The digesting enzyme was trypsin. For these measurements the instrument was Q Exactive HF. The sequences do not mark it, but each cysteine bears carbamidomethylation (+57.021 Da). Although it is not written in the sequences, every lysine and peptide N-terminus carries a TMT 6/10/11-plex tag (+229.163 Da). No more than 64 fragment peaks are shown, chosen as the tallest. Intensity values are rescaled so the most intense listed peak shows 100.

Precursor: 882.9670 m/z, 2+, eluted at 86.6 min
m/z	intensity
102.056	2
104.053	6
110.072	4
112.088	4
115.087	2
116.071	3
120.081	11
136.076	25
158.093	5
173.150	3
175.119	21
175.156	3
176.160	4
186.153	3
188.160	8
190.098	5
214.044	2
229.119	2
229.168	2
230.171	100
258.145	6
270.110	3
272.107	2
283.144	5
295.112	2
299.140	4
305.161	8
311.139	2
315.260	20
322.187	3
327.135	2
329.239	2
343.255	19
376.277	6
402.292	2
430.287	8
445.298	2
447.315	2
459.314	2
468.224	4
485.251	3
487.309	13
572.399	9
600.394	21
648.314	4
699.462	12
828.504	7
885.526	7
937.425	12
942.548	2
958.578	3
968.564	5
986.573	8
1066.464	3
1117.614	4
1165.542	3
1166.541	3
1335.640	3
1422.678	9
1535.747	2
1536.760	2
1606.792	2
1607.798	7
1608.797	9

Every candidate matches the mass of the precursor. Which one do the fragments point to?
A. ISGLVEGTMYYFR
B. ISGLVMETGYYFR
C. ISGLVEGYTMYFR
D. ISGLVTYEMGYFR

A, peptide ISGLVEGTMYYFR.

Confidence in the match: high
Peak annotations: 175.12 y1 | 322.19 y2 | 485.25 y3 | 648.31 y4 | 937.43 y7 | 1066.46 y8 | 1165.54 y9 | 1335.64 y11 | 1422.68 y12 | 343.26 b1 | 430.29 b2 | 487.31 b3 | 600.39 b4 | 699.46 b5 | 828.50 b6 | 885.53 b7 | 986.57 b8 | 1117.61 b9 | 158.09 y1-17 | 305.16 y2-17 | 468.22 y3-17 | 968.56 b8-18 | 315.26 a1 | 402.29 a2 | 459.31 a3 | 572.40 a4 | 958.58 a8 | 229.12 VE internal | 258.15 SGL internal | 283.14 YF-28 internal | 295.11 MY internal | 299.14 YY-28 internal | 311.14 YF internal | 327.14 YY internal | 102.06 imm. E | 104.05 imm. M | 112.09 imm. R-17 | 120.08 imm. F | 136.08 imm. Y | 230.17 intact tag | 1166.54 y9 isotope